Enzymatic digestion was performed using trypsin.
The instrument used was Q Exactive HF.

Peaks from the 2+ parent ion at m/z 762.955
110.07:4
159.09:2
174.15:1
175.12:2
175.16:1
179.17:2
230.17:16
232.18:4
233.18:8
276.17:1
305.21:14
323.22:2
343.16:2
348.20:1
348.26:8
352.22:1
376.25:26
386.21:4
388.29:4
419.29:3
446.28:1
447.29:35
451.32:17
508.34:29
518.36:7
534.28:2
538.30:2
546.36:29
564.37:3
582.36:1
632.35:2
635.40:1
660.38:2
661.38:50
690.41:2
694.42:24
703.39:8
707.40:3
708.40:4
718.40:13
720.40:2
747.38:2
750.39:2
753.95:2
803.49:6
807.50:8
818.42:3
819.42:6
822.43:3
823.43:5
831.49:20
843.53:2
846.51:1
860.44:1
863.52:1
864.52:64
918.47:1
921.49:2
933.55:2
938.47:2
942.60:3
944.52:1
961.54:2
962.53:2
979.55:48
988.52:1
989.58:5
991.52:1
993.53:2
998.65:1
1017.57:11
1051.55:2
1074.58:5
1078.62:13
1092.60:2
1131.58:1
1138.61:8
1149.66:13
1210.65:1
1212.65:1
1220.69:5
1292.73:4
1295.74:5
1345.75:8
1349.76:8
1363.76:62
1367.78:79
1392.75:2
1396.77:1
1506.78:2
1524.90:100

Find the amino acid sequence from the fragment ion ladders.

Precursor record: m/z 762.955 | charge 2+ | neutral mass 1523.895 Da.

y series, read from the C-terminus, starting from water plus a proton (19.018):
y1 451.32: +432.30 = K(+304.21)
y2 508.34: +57.02 = G
y3 694.42: +186.08 = W
y4 807.50: +113.08 = L/I
y5 864.52: +57.02 = G
y6 979.55: +115.03 = possibly D
y7 1078.62: +99.07 = V
y8 1149.66: +71.04 = A
Subtract the last y ion from the whole peptide (MH+): 375.24 = A with the terminal +304.21

For the b series, read from the N-terminus and start from a proton (1.007):
b1 376.25: +375.24 = A with the terminal +304.21
b2 447.29: +71.04 = A
b3 546.36: +99.07 = V
b4 661.38: +115.02 = possibly D
b5 718.40: +57.02 = G
b6 831.49: +113.09 = L/I
b7 1017.57: +186.08 = W
b8 1074.58: +57.01 = G
Going from the last b ion to the whole peptide (MH+ minus water): 432.31 = K(+304.21)

Partial sequence: (tmtpro)-AAV(115.02 Da)GLWGK(tmtpro). L is written for L/I.

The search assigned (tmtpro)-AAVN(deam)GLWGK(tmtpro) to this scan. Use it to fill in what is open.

- N(deam): calculated 115.027, observed 115.02
Calculated mass 1523.896 Da; observed 1523.895 Da.

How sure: almost certain, 99%
Peak annotations: y1 = 451.32; y2 = 508.34; y3 = 694.42; y4 = 807.50; y5 = 864.52; y6 = 979.55; y7 = 1078.62; y8 = 1149.66; b1 = 376.25; b2 = 447.29; b3 = 546.36; b4 = 661.38; b5 = 718.40; b6 = 831.49; b7 = 1017.57; b8 = 1074.58; y6-NH3 = 962.53; a1 = 348.26; a2 = 419.29; a3 = 518.36; a5 = 690.41; a6 = 803.49; parent-H2O^2 = 753.95; parent = 1524.90; AVN(deam)G internal = 343.16; W immonium = 159.09; whole tag = 305.21